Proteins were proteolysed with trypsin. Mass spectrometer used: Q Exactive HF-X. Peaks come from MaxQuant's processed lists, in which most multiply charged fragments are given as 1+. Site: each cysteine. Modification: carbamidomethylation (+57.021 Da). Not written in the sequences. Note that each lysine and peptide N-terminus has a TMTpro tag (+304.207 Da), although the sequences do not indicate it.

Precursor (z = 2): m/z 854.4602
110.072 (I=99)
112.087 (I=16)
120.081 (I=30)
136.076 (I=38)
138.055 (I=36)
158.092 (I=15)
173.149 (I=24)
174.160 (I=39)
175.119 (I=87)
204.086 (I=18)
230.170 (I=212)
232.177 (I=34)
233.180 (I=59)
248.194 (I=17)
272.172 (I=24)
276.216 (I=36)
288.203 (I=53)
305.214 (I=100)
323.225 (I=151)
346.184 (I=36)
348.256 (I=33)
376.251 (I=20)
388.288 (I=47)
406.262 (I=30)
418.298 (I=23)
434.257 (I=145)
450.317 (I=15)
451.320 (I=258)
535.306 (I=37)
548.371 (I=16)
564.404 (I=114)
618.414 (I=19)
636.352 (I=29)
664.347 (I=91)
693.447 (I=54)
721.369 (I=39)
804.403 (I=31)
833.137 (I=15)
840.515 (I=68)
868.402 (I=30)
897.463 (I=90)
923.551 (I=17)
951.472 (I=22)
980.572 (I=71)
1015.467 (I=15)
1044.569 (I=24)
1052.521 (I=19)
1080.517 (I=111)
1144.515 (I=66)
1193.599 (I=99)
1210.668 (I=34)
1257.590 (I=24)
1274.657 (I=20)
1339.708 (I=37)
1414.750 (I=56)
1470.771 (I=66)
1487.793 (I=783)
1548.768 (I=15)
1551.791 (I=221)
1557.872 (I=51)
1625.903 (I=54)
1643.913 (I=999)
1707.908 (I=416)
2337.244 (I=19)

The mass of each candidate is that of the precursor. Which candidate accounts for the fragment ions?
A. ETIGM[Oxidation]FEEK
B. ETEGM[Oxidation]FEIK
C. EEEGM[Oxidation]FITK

Answer B: ETEGM[Oxidation]FEIK.

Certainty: high, 99%
Annotation: 120.08 -> imm. F, 305.21 -> whole tag, 406.26 -> a1, 434.26 -> b1, 451.32 -> y1, 535.31 -> b2, 564.40 -> y2, 636.35 -> a3, 664.35 -> b3, 693.45 -> y3, 721.37 -> b4, 804.40 -> b5-CH4SO, 840.52 -> y4, 868.40 -> b5, 923.55 -> y5-CH4SO, 951.47 -> b6-CH4SO, 980.57 -> y6-CH4SO, 1015.47 -> b6, 1044.57 -> y6, 1080.52 -> b7-CH4SO, 1144.52 -> b7, 1193.60 -> b8-CH4SO, 1210.67 -> y8-CH4SO, 1257.59 -> b8, 1274.66 -> y8, 1707.91 -> p